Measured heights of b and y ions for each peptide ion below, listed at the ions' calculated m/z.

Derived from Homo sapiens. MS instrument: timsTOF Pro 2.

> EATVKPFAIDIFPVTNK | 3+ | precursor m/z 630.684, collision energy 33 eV
pico 558.325 intens. 999 "y(5)"
pico 279.666 intens. 519 "y(5)++"
pico 1072.567 intens. 488 "b(10)"
pico 261.156 intens. 458 "y(2)"
pico 559.316 intens. 458 "y(10)++"
pico 362.203 intens. 435 "y(3)"
pico 933.504 intens. 381 "y(8)"
pico 536.787 intens. 267 "b(10)++"
pico 461.272 intens. 259 "y(4)"
pico 705.393 intens. 236 "y(6)"
pico 467.256 intens. 206 "y(8)++"
pico 957.540 intens. 183 "b(9)"
pico 844.456 intens. 153 "b(8)"
pico 1046.588 intens. 99 "y(9)"
pico 818.477 intens. 84 "y(7)"
pico 1361.746 intens. 84 "y(12)"

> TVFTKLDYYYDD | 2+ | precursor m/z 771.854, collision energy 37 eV
pico 577.334 intens. 999 "b(5)"
pico 1131.572 intens. 812 "b(9)"
pico 412.135 intens. 560 "y(3)"
pico 201.123 intens. 505 "b(2)"
pico 690.419 intens. 472 "b(6)"
pico 968.509 intens. 417 "b(8)"
pico 575.198 intens. 406 "y(4)"
pico 1094.468 intens. 406 "y(8)"
pico 449.239 intens. 384 "b(4)"
pico 1342.584 intens. 252 "y(10)"
pico 249.072 intens. 220 "y(2)"
pico 805.445 intens. 220 "b(7)"
pico 738.262 intens. 132 "y(5)"
pico 1195.515 intens. 110 "y(9)"

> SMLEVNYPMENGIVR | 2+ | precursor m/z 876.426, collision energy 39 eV
pico 915.472 intens. 999 "y(8)"
pico 332.164 intens. 906 "b(3)"
pico 274.187 intens. 773 "y(2)"
pico 1078.535 intens. 679 "y(9)"
pico 837.381 intens. 639 "b(7)"
pico 558.336 intens. 587 "y(5)"
pico 560.275 intens. 525 "b(5)"
pico 1291.646 intens. 515 "y(11)"
pico 461.206 intens. 494 "b(4)"
pico 1192.578 intens. 494 "y(10)"
pico 219.080 intens. 484 "b(2)"
pico 674.318 intens. 319 "b(6)"
pico 818.419 intens. 258 "y(7)"
pico 444.293 intens. 237 "y(4)"
pico 387.271 intens. 216 "y(3)"
pico 687.378 intens. 124 "y(6)"
pico 1420.689 intens. 103 "y(12)"

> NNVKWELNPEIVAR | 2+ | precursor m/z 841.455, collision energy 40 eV
pico 684.404 intens. 999 "y(6)"
pico 328.162 intens. 836 "b(3)"
pico 229.093 intens. 624 "b(2)"
pico 1040.573 intens. 615 "y(9)"
pico 642.336 intens. 490 "b(5)"
pico 1224.601 intens. 480 "b(10)"
pico 1354.748 intens. 394 "y(11)"
pico 458.309 intens. 375 "y(4)"
pico 1226.653 intens. 375 "y(10)"
pico 345.224 intens. 298 "y(3)"
pico 798.447 intens. 259 "y(7)"
pico 998.505 intens. 250 "b(8)"
pico 456.257 intens. 230 "b(4)"
pico 246.156 intens. 202 "y(2)"
pico 911.531 intens. 192 "y(8)"
pico 771.378 intens. 106 "b(6)"

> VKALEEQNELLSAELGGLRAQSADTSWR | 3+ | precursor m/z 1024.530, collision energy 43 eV
pico 859.434 intens. 999 "y(16)++"
pico 549.278 intens. 963 "y(4)"
pico 670.377 intens. 963 "b(6)"
pico 1330.649 intens. 890 "y(24)++"
pico 541.334 intens. 636 "b(5)"
pico 1016.035 intens. 581 "y(19)++"
pico 412.292 intens. 490 "b(4)"
pico 902.950 intens. 472 "y(17)++"
pico 759.395 intens. 418 "y(14)++"
pico 1422.710 intens. 418 "y(26)++"
pico 891.468 intens. 400 "b(17)++"
pico 1026.060 intens. 400 "b(19)++"
pico 1201.607 intens. 363 "y(22)++"
pico 912.479 intens. 182 "b(8)"

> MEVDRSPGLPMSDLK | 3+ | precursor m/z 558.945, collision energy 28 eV
pico 707.872 intens. 999 "y(13)++"
pico 436.700 intens. 987 "b(8)++"
pico 345.678 intens. 776 "y(6)++"
pico 690.349 intens. 729 "y(6)"
pico 658.337 intens. 681 "y(12)++"
pico 985.477 intens. 317 "b(9)"
pico 860.455 intens. 270 "y(8)"
pico 957.507 intens. 270 "y(9)"
pico 462.256 intens. 129 "y(4)"
pico 631.287 intens. 118 "b(5)"
pico 772.393 intens. 118 "y(14)++"

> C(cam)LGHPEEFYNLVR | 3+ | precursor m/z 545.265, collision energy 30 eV
pico 485.708 intens. 999 "b(8)++"
pico 583.796 intens. 908 "y(9)++"
pico 664.378 intens. 833 "y(5)"
pico 331.143 intens. 802 "b(3)"
pico 940.489 intens. 681 "y(7)"
pico 1069.531 intens. 575 "y(8)"
pico 1166.584 intens. 575 "y(9)"
pico 1247.515 intens. 560 "b(10)"
pico 501.314 intens. 530 "y(4)"
pico 387.271 intens. 500 "y(3)"
pico 737.378 intens. 500 "y(12)++"
pico 347.652 intens. 439 "b(6)++"
pico 652.325 intens. 424 "y(10)++"
pico 823.340 intens. 409 "b(7)"
pico 274.122 intens. 363 "b(2)"
pico 468.202 intens. 363 "b(4)"
pico 811.446 intens. 182 "y(6)"